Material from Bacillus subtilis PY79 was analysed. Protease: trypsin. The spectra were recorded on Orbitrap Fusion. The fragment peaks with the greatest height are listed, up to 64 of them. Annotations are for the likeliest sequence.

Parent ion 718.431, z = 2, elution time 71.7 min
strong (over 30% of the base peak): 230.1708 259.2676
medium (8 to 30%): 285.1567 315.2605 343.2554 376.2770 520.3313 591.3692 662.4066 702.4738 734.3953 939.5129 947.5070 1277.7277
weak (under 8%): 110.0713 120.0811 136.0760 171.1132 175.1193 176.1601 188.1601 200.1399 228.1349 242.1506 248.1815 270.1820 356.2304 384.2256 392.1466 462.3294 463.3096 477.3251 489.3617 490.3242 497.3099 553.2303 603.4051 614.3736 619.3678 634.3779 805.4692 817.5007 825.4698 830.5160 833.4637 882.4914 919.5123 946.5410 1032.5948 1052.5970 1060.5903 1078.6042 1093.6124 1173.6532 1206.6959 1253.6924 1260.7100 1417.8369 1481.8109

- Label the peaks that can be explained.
  Imm-F (120.0811), intact tag (230.1708), a1 (315.2605), b1 (343.2554), y1 (376.2770), internal FED (392.1466), a2 (462.3294), y2 (489.3617), b2 (490.3242), a3 (591.3692), y3 (603.4051), b3 (619.3678), y4 (702.4738), b4 (734.3953), a5 (805.4692), y5 (817.5007), b5 (833.4637), a6 (919.5123), y6 (946.5410), b6 (947.5070), a7 (1032.5948), b7 (1060.5903), y7 (1093.6124)

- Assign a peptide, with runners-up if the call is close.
  (tmt)-LFEDVNIK(tmt) (secure, 99%)

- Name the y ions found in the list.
  y1, y2, y3, y4, y5, y6 and y7.

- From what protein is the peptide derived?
  Uncharacterized ABC transporter ATP-binding protein YkpA (ykpA, O31716), residues 16 to 23.

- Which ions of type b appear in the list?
  b1, b2, b3, b4, b5, b6 and b7.

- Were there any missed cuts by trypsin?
  No.